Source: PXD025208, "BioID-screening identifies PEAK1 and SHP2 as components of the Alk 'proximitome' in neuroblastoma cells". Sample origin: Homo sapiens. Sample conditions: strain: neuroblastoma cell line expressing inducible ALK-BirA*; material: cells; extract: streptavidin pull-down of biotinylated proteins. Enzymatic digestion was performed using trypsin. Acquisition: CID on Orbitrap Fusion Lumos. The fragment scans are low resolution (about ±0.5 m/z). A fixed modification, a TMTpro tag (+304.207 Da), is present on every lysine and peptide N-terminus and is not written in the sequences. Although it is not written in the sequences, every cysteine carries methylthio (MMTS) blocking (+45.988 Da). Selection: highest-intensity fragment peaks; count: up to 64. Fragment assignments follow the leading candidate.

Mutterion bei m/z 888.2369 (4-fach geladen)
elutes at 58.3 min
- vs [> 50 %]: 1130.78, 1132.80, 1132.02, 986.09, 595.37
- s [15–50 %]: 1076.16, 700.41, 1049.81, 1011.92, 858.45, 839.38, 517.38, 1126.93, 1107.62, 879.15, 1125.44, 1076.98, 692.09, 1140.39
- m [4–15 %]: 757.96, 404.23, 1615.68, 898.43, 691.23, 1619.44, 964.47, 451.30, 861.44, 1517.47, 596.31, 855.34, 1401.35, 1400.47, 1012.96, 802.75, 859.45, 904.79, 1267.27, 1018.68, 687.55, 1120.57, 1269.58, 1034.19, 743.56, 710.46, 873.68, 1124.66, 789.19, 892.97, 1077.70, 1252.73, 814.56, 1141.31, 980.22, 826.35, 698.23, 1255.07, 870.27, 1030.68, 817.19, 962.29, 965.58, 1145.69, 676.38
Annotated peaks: {"y1": 451.30, "y3": 595.37, "y4": 710.46, "y5": 839.38, "y7^2": 700.41, "y8^2": 757.96, "y9^2": 814.56, "y10^2": 1030.68, "y10^3": 687.55, "y13^3": 802.75, "y19^2": 1517.47, "y19^3": 1011.92, "y20^3": 1049.81, "b1": 404.23, "b2": 517.38, "b4": 743.56, "b5": 858.45, "b8": 1145.69, "b12^2": 962.29, "b13^2": 1018.68, "b14^2": 1076.16, "b15^2": 1140.39, "b16^3": 904.79, "b18^3": 986.09, "b20^3": 1034.19, "y3 M+1": 596.31, "b5 M+1": 859.45}
Top hit: VIPEDASESEEKLDQKEDGSK
Chance of being right: 0.99
Modified residues: only the fixed ones
Calculated mass: 3548.9204 Da
Precursor error: -0.5 ppm
Organism: Homo sapiens
Measured neutral mass: 3548.918 Da